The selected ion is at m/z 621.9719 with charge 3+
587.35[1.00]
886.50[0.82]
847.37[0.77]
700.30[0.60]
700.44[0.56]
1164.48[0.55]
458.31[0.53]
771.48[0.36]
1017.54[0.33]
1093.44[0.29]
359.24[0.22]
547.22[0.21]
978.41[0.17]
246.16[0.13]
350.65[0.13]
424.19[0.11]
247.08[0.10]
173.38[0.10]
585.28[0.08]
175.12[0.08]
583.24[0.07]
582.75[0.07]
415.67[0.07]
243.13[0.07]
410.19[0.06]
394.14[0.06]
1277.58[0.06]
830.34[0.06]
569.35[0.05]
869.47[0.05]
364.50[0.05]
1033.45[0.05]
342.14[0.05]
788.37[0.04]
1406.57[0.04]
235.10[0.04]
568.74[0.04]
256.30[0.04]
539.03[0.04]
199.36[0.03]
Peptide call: ARDNQDFMDALEVIAR
Estimated probability: 0.99
Could also be: nothing close
Mods: none
Mass error: -0.3 ppm
Cleavages seen: 11 of 15
From protein: Transcription termination/antitermination protein NusA (nusA, A0A0D8FWS4)
Species: Ferrimicrobium acidiphilum
Matched peaks:
* 175.12 = y1
* 243.13 = internal LE
* 246.16 = y2
* 247.08 = internal MD
* 342.14 = b6-NH3++
* 350.65 = b6++
* 359.24 = y3
* 394.14 = internal DFM
* 415.67 = b7-NH3++
* 424.19 = b7++
* 458.31 = y4
* 547.22 = b9++
* 585.28 = b5
* 587.35 = y5
* 700.30 = b6
* 700.44 = y6
* 771.48 = y7
* 830.34 = b7-NH3
* 847.37 = b7
* 869.47 = y8-NH3
* 886.50 = y8
* 978.41 = b8
* 1017.54 = y9
* 1093.44 = b9
* 1164.48 = b10

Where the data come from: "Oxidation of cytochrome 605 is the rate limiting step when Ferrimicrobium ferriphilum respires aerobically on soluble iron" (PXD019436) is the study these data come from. Sampled organism(s): Ferrimicrobium acidiphilum DSM 19497. Experimental condition: strain: DSM 19497; material: cells. The protease here was trypsin. Instrument = Orbitrap Fusion; fragmentation = HCD.